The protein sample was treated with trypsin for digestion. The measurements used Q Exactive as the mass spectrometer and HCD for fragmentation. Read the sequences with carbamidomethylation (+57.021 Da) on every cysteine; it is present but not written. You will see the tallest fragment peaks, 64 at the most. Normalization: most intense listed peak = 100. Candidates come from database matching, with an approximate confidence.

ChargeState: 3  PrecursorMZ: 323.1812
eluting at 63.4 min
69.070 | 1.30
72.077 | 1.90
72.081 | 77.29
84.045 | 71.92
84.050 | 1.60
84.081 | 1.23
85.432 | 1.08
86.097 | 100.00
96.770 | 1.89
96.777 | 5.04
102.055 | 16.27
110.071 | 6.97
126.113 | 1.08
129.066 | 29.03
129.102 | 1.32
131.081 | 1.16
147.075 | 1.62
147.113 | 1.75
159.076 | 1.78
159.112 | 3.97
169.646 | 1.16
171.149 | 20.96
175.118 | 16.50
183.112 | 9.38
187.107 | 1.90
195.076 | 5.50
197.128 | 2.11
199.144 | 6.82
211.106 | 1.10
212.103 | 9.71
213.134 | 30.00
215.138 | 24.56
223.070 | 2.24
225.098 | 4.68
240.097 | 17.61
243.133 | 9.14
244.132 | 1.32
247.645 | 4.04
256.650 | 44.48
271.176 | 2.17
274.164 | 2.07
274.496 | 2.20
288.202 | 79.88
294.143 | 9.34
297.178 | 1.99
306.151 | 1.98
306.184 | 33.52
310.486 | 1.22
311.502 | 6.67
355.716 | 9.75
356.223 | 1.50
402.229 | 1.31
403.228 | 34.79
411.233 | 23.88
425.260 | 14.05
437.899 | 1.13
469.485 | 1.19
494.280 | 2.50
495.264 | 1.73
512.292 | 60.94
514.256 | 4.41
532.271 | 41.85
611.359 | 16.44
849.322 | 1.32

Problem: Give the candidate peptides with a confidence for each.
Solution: EQVVSHLR
Estimated confidence: 99%

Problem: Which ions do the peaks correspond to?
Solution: 72.081: immonium V; 84.045: immonium E-H2O; 86.097: immonium L/I; 102.055: a_1+; 110.071: immonium H; 159.112: int. VS-CO; 171.149: int. VV-CO; 175.118: y_1+; 187.107: int. VS; 199.144: int. VV; 213.134: y_3++; 225.098: int. SH; 240.097: b_2-H2O+; 247.645: y_4-H2O++; 256.650: y_4++; 271.176: y_2-NH3+; 288.202: y_2+; 297.178: y_5-H2O++; 306.184: y_5++; 355.716: y_6++; 411.233: y_7-NH3++; 425.260: y_3+; 494.280: y_4-H2O+; 495.264: y_4-NH3+; 512.292: y_4+; 611.359: y_5+

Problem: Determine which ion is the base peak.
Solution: Ion immonium L/I is the peak at m/z 86.097: the immonium ion of leucine or isoleucine.

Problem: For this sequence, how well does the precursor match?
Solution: Error -3.0 ppm vs. calculated m/z 323.1822.